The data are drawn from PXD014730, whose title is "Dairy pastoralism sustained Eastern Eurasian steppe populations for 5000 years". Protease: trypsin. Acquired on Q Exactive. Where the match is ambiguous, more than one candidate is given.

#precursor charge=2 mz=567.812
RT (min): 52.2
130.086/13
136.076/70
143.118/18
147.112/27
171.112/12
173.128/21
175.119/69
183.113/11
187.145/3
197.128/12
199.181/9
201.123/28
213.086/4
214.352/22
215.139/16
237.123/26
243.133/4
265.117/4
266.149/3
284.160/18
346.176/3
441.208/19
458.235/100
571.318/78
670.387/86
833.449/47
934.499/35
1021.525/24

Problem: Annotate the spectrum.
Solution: 175.12 is y1 +R | 458.24 is y4 +PGE | 571.32 is y5 +I | 670.39 is y6 +V | 833.45 is y7 +Y | 934.50 is y8 +T | 1021.53 is y9 +S | 201.12 is b2 +LS | 441.21 is y4-NH3 | 183.11 is b2-H2O | 284.16 is b3-H2O | 173.13 is a2 | 237.12 is int TY-CO | 265.12 is int TY | 136.08 is immonium Y

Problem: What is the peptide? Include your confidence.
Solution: LSTYVIPGER (prob. 0.99)

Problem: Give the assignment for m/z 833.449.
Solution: mz=833.449; ion=y7; description=the last 7 residues (YVIPGER), charge 1+

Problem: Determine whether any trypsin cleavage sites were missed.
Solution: Count: 0.

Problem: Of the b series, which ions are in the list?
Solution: b2.

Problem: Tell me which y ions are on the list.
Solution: y1, y4, y5, y6, y7, y8 and y9.